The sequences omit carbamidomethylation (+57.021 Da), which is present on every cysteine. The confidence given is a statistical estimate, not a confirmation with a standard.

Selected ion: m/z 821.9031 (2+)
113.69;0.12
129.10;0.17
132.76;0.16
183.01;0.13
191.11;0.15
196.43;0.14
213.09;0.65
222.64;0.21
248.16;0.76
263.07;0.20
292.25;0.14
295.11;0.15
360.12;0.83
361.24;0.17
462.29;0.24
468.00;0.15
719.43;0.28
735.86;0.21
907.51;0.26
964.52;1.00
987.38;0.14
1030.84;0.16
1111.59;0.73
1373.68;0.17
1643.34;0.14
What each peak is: y10 (964.52), int PDM(ox) (360.12), y2 (248.16), y11 (1111.59), int PD (213.09), y7 (719.43), y9 (907.51), y4 (462.29), y14 2+ (735.86), int DM(ox) (263.07), y3 (361.24), y1-H2O (129.10), y13 (1373.68), int M(ox)F (295.11)
Interpretation: ATPDM(ox)FGSTGSITITK
Conf.: very high, 99%
Bonds covered: 9 of 15
Stretches of unproven order: A1-T2, D4-M5, S8-T9, G10-I12, T15-K16

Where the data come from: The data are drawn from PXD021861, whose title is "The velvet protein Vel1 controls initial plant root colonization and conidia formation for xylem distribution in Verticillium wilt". The sample analysed here came from Verticillium dahliae JR2. Mycelium grown 72 h in potato dextrose medium; lysate GFP-Trap pull-down, glycine elution, chloroform-methanol precipitation, RapiGest, trypsin digestion, StageTip cleanup; nanoLC on PepMap C18 50 cm column, Q Exactive HF, HCD, label-free quantification. Recorded for this sample: strain: JR2; material: mycelium; medium: potato dextrose medium; time: 72 h growth; extract: GFP-Trap affinity pull-down. Proteins were cut into peptides with trypsin. The instrument in this experiment was Q Exactive HF. Note that fragments of known charge are reported as if singly charged.